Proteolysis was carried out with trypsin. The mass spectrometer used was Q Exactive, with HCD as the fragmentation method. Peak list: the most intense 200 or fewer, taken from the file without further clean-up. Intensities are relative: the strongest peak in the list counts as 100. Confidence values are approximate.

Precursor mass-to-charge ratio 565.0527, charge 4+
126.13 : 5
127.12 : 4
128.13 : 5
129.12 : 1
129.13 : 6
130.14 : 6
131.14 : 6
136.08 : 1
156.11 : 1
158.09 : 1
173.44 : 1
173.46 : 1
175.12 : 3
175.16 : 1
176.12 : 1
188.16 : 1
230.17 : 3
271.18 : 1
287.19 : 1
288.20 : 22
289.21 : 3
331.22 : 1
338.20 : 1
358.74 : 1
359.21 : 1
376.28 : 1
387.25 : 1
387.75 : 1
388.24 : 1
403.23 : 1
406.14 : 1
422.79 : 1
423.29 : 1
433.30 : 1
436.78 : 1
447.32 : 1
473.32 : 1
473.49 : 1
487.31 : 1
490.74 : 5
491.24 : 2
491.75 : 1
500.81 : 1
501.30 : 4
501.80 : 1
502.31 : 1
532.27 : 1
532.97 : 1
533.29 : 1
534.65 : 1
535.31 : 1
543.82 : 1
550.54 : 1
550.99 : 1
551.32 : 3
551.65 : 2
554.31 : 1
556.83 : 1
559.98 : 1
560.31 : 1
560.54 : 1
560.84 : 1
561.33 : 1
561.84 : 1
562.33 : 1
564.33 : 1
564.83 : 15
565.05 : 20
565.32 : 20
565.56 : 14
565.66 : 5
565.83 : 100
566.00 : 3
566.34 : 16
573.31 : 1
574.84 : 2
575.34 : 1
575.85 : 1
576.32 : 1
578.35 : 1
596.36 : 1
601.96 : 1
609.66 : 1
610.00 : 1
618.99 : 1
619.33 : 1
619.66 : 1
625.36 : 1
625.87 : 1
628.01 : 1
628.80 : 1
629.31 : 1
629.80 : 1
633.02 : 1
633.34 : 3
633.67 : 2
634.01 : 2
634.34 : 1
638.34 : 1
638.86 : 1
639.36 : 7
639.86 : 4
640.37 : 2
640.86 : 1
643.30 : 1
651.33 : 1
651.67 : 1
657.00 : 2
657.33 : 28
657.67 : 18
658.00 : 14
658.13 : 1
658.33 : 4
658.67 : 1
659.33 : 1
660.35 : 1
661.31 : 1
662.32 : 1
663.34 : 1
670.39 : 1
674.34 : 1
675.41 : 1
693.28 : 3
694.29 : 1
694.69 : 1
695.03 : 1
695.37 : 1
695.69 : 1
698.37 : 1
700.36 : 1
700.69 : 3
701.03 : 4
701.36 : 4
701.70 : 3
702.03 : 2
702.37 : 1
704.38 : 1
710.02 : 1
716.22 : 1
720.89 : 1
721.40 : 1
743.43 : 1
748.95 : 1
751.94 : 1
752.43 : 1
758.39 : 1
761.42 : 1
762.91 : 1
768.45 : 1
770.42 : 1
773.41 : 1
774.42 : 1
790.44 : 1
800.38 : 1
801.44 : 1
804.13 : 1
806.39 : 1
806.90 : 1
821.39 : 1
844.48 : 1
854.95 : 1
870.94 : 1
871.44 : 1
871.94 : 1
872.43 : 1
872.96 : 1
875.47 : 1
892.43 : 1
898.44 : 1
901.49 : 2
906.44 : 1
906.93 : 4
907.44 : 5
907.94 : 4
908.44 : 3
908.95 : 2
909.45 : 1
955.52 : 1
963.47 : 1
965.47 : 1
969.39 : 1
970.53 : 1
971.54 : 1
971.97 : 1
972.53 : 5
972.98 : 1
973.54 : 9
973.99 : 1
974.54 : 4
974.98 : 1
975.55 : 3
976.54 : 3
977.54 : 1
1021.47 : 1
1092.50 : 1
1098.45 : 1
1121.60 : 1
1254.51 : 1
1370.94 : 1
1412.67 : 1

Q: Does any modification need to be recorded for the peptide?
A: Yes. The peptide carries the following: a TMT 6/10/11-plex tag on the N-terminus and a TMT 6/10/11-plex tag on K2.

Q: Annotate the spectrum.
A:
ion	m/z
b12(3+)	657.33
y2	288.20
precursor(4+)	565.05
b12(3+) iso1	657.67
b12(3+) iso2	658.00
b7(2+)	639.36
reporter	131.14
reporter	129.13
reporter	130.14
reporter	126.13
reporter	128.13
y7(2+)	490.74
reporter	127.12
b5(2+)	501.30
b12(3+) iso3	658.33
b7(2+) iso1	639.86
tag ion	230.17
y2 iso1	289.21
y1	175.12
b6(2+)	574.84
y7(2+) iso1	491.24
b7(2+) iso2	640.37
b5(2+) iso1	501.80
y5	661.31
b11(3+)	618.99
Y immonium	136.08
b6(2+) iso1	575.34
b9(3+)	532.97
y1-NH3	158.09
b11(3+) iso1	619.33
b4(2+)	436.78
b13(3+) iso1	695.37
b11(3+) iso2	619.66
b13(3+)	695.03
y2-NH3	271.18
b8(2+)	720.89
y9(2+)	628.80
b6(2+) iso2	575.85
y7(2+) iso2	491.75
b3(2+)	387.25
b8(2+) iso1	721.40
a1	331.22
y6-NH3	800.38
b7(2+) iso3	640.86
y3	403.23
y5 iso1	662.32
b10-NH3(2+)	854.95
y5-H2O	643.30
precursor-H2O(4+)	560.54
y8-NH3	1092.50
b2(2+)	358.74
y1 iso1	176.12
b3(2+) iso1	387.75
b1	359.21
y4	532.27
y9(2+) iso1	629.31

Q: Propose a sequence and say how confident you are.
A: [TMT6plex]-EK[TMT6plex]GVEFEYREEDLR (prob. 0.99)

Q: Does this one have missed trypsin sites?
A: 2 missed, following K2 and R9.